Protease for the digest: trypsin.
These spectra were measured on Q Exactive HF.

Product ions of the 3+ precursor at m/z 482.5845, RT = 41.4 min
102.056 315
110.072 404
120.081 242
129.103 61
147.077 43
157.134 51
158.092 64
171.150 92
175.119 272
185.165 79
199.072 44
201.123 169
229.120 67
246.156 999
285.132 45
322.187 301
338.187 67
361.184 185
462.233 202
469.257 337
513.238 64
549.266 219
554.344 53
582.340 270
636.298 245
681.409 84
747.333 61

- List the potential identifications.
  ALHFLVESSTDAR
Confidence: almost certain

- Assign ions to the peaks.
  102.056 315 immonium E
110.072 404 immonium H
120.081 242 immonium F
129.103 61 ?
147.077 43 ?
157.134 51 a2
158.092 64 y1-NH3
171.150 92 ?
175.119 272 y1
185.165 79 ?
199.072 44 ?
201.123 169 internal VE-CO
229.120 67 internal VE
246.156 999 y2
285.132 45 ?
322.187 301 b3
338.187 67 ?
361.184 185 y3
462.233 202 y4
469.257 337 b4
513.238 64 ?
549.266 219 y5
554.344 53 a5
582.340 270 b5
636.298 245 y6
681.409 84 b6
747.333 61 y7-H2O